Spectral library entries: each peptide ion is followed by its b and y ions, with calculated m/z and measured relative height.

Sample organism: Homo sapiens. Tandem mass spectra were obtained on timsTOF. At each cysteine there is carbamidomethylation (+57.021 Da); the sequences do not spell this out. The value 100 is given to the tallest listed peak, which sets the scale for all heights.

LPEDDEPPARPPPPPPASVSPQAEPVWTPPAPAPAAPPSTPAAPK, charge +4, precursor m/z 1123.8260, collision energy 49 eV
433.243 (int. 49) [y9²⁺];
455.214 (int. 53) [b4];
483.293 (int. 45) [y5];
552.806 (int. 64) [y12²⁺];
584.340 (int. 53) [y6];
588.325 (int. 50) [y13²⁺];
636.851 (int. 67) [y14²⁺];
671.372 (int. 28) [y7];
699.283 (int. 34) [b6];
754.873 (int. 68) [b14²⁺];
769.422 (int. 100) [y17²⁺];
819.946 (int. 74) [y18²⁺];
865.478 (int. 22) [y9];
930.960 (int. 43) [b18²⁺];
962.520 (int. 24) [y20²⁺];
980.494 (int. 60) [b19²⁺];
1011.046 (int. 37) [y21²⁺];
1104.605 (int. 24) [y12];
1120.527 (int. 68) [b10];
1172.084 (int. 88) [b23²⁺];
1223.642 (int. 49) [y25²⁺];
1236.606 (int. 23) [b24²⁺];
1427.706 (int. 51) [b27²⁺];
1478.230 (int. 38) [b28²⁺];
1537.837 (int. 16) [y17];
1610.801 (int. 30) [b31²⁺]

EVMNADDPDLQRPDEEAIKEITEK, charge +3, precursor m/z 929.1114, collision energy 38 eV
360.159 (int. 72) [b3];
377.203 (int. 98) [y3];
701.359 (int. 78) [y12²⁺];
775.293 (int. 82) [b7];
798.852 (int. 100) [b14²⁺];
860.509 (int. 47) [y7];
899.981 (int. 82) [y15²⁺];
931.546 (int. 82) [y8];
1060.589 (int. 46) [y9];
1121.048 (int. 45) [y19²⁺];
1156.566 (int. 73) [y20²⁺];
1205.066 (int. 63) [b21²⁺];
1213.588 (int. 59) [y21²⁺];
1279.108 (int. 48) [y22²⁺];
1320.111 (int. 70) [b23²⁺]

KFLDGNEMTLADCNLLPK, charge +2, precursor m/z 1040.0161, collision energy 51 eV
244.166 (int. 22) [y2];
357.250 (int. 57) [y3];
389.255 (int. 100) [b3];
504.282 (int. 19) [b4];
584.377 (int. 47) [y5];
744.407 (int. 75) [y6];
804.389 (int. 61) [b7];
859.434 (int. 53) [y7];
930.471 (int. 73) [y8];
935.429 (int. 62) [b8];
1036.477 (int. 25) [b9];
1043.555 (int. 69) [y9];
1335.625 (int. 48) [b12]

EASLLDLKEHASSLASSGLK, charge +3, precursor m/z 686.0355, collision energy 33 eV
201.087 (int. 90) [b2];
562.320 (int. 100) [y6];
647.836 (int. 38) [b12²⁺];
657.854 (int. 78) [y13²⁺];
675.404 (int. 52) [y7];
714.396 (int. 66) [y14²⁺];
762.436 (int. 63) [y8];
771.910 (int. 93) [y15²⁺];
828.452 (int. 98) [y16²⁺];
849.468 (int. 30) [y9];
884.994 (int. 48) [y17²⁺];
898.955 (int. 79) [b18²⁺];
920.505 (int. 52) [y10];
928.510 (int. 73) [y18²⁺];
999.536 (int. 23) [b9];
1057.564 (int. 40) [y11]

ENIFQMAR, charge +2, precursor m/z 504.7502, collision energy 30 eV
244.093 (int. 40) [b2];
357.177 (int. 21) [b3];
377.197 (int. 29) [y3];
505.255 (int. 94) [y4];
652.324 (int. 100) [y5];
765.408 (int. 28) [y6];
879.451 (int. 26) [y7]

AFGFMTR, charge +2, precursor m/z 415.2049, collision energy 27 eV
276.134 (int. 21) [b3];
276.167 (int. 21) [y2];
407.207 (int. 31) [y3];
554.276 (int. 35) [y4];
611.297 (int. 100) [y5];
758.365 (int. 33) [y6]